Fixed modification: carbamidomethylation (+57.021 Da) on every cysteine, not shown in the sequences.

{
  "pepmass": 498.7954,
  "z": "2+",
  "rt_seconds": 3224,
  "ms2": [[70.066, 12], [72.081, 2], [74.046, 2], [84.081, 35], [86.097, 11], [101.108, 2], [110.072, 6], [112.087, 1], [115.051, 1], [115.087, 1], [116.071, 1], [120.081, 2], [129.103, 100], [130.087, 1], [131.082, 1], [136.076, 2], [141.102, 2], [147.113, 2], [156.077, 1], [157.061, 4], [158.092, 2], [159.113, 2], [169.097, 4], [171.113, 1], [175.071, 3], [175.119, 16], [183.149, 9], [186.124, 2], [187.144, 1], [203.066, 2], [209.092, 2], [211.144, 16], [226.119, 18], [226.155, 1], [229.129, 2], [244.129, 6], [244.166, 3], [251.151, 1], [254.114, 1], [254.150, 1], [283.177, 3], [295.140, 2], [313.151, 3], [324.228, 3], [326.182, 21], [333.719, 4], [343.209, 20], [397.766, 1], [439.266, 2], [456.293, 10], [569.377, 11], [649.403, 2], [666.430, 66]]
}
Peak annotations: y1+ +R (175.119), y3+ +PA (343.209), y4+ +I (456.293), y5+ +L (569.377), y6+ +P (666.430), y6++ (333.719), y7++ +K (397.766), b2+ +SD (203.066), y1-NH3+ (158.092), y2-NH3+ (229.129), y3-NH3+ (326.182), y4-NH3+ (439.266), y6-NH3+ (649.403), b3-H2O+ (313.151), a2+ (175.071), internal-PA-CO (141.102), internal-PA (169.097), internal-PL-CO (183.149), internal-PL (211.144), internal-KP (226.155), internal-DK (244.129), internal-PLI (324.228), imm P (70.066), imm K-NH3 (84.081), imm L/I (86.097), imm K (101.108), imm R-NH3 (112.087)
Ranked matches:
* SDKPLIPAR [99%]
Modifications: none | Molecular formula: C44H77N13O13 | Monoisotopic mass: 995.5764 Da | Precursor error: -0.1 ppm | Intensity explained: 62% | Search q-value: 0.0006 | Source protein: Probable quinol oxidase subunit 2 (qoxA, Q99V36) | Location: 299-307 | Organism: Staphylococcus aureus | Precursor neutral mass: 995.576 Da | Specificity: one end was not made by the enzyme | Residues whose order the peaks leave open: S1-D2, P7-A8

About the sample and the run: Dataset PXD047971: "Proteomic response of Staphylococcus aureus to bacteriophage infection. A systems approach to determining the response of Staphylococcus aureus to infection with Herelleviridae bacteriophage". Source organism: Staphylococcus aureus. Conditions of this sample: strain: SA191REV (sequence type 239); material: cells; medium: LB. Peptides were produced with trypsin as the protease. The peptides were measured on Q Exactive HF.